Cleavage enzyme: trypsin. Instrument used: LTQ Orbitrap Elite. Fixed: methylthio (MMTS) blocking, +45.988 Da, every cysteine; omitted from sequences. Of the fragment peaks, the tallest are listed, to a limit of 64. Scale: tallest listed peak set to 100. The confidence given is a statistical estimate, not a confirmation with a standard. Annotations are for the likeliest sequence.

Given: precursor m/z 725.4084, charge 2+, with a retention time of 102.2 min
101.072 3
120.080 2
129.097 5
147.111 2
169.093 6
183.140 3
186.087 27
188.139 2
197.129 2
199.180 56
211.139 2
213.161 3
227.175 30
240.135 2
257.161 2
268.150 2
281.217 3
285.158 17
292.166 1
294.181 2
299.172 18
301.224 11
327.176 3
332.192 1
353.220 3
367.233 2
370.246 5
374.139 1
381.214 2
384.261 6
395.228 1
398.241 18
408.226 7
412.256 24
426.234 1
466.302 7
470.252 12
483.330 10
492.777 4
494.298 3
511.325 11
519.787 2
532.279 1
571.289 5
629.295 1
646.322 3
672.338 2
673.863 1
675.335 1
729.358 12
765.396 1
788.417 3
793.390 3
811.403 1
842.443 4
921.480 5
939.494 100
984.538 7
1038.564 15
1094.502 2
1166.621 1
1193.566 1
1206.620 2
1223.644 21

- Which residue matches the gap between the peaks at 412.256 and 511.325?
  The gap is 99.069, which matches valine (V), residue mass 99.068.

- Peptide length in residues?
  A total of 13 residues.

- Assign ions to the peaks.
  y8 = 939.494, a2 = 199.180, b2 = 227.175, int GQ = 186.087, b4 = 412.256, y11 = 1223.644, int IGQ = 299.172, int IGQV = 398.241, int GQV = 285.158, y9 = 1038.564, y6 = 729.358, y8++ = 470.252, b5 = 511.325, a5 = 483.330, y3 = 408.226, a4 = 384.261, y8-H2O = 921.480, y4 = 571.289, y7 = 842.443, b5-NH3 = 494.298, int PIGTYN = 646.322, imm Q = 101.072, y2 = 294.181, y11-NH3 = 1206.620, y5 = 672.338, int VP = 197.129, y1 = 147.111, y9++ = 519.787, int VPIG = 367.233, imm F = 120.080, int PIGTY = 532.279, b4-NH3 = 395.228, y10 = 1166.621

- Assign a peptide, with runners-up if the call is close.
  #1 LIGQVPIGTYNFK (very strong)

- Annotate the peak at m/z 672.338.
  You are looking at y5 at m/z 672.338, which corresponds to the last 5 residues (TYNFK), charge 1+.

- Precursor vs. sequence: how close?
  Calculated m/z: 725.4087; error: -0.3 ppm.

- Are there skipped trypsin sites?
  No, none.